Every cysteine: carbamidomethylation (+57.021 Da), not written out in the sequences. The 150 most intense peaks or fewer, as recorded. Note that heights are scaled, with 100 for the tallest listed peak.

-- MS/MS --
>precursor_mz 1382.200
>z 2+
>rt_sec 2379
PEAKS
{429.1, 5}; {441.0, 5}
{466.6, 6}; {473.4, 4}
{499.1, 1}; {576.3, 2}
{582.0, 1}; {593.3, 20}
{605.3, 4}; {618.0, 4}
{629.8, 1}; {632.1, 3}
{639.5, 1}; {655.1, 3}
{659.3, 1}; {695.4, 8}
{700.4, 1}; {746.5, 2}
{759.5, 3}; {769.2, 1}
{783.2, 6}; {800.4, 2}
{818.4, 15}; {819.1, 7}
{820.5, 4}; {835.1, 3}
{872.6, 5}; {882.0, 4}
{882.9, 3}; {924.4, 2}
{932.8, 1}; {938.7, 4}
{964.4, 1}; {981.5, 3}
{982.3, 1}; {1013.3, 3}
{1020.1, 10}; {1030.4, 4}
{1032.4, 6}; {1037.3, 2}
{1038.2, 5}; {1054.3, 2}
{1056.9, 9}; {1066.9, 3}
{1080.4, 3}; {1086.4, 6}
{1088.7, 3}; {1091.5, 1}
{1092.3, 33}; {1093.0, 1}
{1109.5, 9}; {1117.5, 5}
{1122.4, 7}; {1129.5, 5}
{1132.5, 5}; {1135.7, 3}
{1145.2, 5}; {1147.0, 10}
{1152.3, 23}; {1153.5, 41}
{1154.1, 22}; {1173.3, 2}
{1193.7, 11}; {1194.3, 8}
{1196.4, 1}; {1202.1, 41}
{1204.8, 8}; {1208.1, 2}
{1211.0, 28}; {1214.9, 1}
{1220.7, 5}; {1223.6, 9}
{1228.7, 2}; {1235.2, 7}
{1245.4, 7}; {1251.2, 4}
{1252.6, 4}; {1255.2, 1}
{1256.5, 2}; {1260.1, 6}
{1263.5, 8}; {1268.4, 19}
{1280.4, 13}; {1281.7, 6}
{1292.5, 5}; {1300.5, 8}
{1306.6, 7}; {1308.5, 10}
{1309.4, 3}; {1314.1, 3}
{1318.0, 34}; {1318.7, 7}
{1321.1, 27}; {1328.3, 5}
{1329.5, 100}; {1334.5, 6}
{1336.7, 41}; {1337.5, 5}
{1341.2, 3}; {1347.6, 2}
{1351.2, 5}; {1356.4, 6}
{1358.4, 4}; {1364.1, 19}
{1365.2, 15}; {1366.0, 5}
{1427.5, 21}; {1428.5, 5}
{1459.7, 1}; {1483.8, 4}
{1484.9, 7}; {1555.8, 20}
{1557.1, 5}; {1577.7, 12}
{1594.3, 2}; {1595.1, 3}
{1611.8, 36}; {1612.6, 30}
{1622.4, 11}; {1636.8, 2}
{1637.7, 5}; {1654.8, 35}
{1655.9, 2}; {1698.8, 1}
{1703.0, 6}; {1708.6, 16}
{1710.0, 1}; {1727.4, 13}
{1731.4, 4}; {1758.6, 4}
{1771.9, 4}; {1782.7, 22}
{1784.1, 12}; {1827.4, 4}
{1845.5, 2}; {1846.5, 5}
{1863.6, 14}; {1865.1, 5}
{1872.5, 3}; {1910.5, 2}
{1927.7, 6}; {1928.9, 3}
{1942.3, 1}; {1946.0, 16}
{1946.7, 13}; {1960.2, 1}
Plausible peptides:
- VKDDIESLHDKFKVQYPQSQACK (almost certain)
Elemental formula: C121H191N33O39S
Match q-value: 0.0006
Source protein: Cytoplasmic dynein 1 heavy chain 1 (DYNC1H1, Q14204)
Measured neutral mass: 2762.385 Da
Peak labels:
441.0 b4-17
593.3 y5
759.5 a7
800.4 y7-18
818.4 y7
981.5 y8
982.3 y8 iso1
1109.5 y9
1152.3 b10
1153.5 y19^2+
1193.7 b20^2+
1202.1 y20-18^2+
1211.0 y20^2+
1263.5 b11-17
1280.4 b11
1318.7 y11-18
1336.7 y11
1427.5 b12
1428.5 b12 iso1
1483.8 y12
1555.8 b13
1611.8 y13
1654.8 b14
1655.9 b14 iso1
1863.6 y15
1928.9 b16-17
1946.0 b16

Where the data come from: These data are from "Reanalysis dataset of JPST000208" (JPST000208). Species: Homo sapiens. SILAC-labelled cell lysates (SW480 light, SW620 heavy) mixed, digested, separated by strong cation exchange fractionation followed by reversed-phase nanoLC-MS/MS with CID on an LTQ Orbitrap Velos. Sample details: material: cultured cells; health: colorectal cancer; mixed cell lines: SW480 (non-metastatic) and SW620 (metastatic). The digest was prepared with trypsin. Acquisition was done on LTQ Orbitrap Velos. Fragment tolerance: 0.5 m/z.